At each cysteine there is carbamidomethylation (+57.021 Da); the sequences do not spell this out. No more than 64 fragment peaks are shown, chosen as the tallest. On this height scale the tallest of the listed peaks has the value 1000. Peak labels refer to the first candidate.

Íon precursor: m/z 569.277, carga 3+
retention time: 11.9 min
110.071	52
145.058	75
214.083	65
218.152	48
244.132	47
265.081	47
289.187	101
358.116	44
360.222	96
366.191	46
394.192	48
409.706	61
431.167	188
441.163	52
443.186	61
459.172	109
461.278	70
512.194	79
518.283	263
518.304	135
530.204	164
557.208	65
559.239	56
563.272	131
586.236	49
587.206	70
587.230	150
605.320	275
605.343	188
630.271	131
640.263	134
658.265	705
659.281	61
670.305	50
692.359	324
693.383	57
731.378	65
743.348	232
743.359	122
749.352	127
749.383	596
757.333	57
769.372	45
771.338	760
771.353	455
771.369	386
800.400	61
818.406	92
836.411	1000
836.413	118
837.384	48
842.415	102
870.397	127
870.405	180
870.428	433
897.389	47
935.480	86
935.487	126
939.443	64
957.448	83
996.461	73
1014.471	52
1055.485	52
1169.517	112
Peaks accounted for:
110.071 → imm. H
145.058 → SG internal
218.152 → y(2)
244.132 → VSG internal
265.081 → b(2)
289.187 → y(3)
358.116 → M[Dioxidation]GH internal
360.222 → y(4)
366.191 → y(9)-H2O++
409.706 → y(10)-H2O++
431.167 → a(4)
441.163 → b(4)-H2O
459.172 → b(4)
461.278 → y(5)
512.194 → b(5)-H2O
518.283 → y(6)
530.204 → b(5)
563.272 → precursor-H2O+++
587.230 → b(6)
605.320 → y(7)
630.271 → a(7)
640.263 → b(7)-H2O
658.265 → b(7)
692.359 → y(8)
731.378 → y(9)-H2O
743.348 → a(8)
749.383 → y(9)
771.338 → b(8)
771.353 → b(18)-H2O++
818.406 → y(10)-H2O
836.411 → y(10)
842.415 → a(9)
870.405 → b(9)
935.480 → y(11)
939.443 → b(10)-H2O
957.448 → b(10)
996.461 → b(11)-H2O
1014.471 → b(11)
Leading candidate: TM[Dioxidation]GHAGAIVSGSSGTAAAK
ID confidence: strong, 85%
PTMs: dioxidation on M2
Calculated monoisotopic mass: 1704.8101 Da
Intensity explained: 72%
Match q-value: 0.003
Precursor neutral mass: 1704.809 Da
Residues whose order the peaks leave open: T1-M2, G3-H4, A18-K19

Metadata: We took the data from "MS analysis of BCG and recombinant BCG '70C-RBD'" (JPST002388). Digestion enzyme: trypsin. Recorded on TripleTOF 5600.